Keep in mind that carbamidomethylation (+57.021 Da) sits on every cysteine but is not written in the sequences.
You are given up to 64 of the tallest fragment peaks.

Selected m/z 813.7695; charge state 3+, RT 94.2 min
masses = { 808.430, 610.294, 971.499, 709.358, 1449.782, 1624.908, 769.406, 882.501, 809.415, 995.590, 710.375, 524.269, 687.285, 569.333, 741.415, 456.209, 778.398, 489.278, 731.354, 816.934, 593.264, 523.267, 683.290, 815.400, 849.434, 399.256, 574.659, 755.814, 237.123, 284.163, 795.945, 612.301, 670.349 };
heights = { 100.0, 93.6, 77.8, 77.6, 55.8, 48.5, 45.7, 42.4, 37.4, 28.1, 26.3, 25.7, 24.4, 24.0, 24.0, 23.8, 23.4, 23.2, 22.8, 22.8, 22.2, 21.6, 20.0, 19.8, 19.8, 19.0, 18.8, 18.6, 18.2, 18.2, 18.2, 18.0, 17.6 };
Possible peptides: {"VVDIDGGLLLSGDTLYVVSYQGR": "very likely, 90%"}
Elemental formula: C109H175N27O36
Error: +7.1 ppm
Explained intensity: 51%
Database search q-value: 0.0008
Assignments: 523.27 y4, 524.27 b5-H2O, 593.26 y5-NH3, 610.29 y5, 709.36 y6, 741.42 a8, 769.41 b8, 808.43 y7, 882.50 b9, 971.50 y8, 995.59 b10

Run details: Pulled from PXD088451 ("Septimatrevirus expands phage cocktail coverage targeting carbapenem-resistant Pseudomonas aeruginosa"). The protein sample was treated with trypsin for digestion. The peptides were measured on timsTOF HT.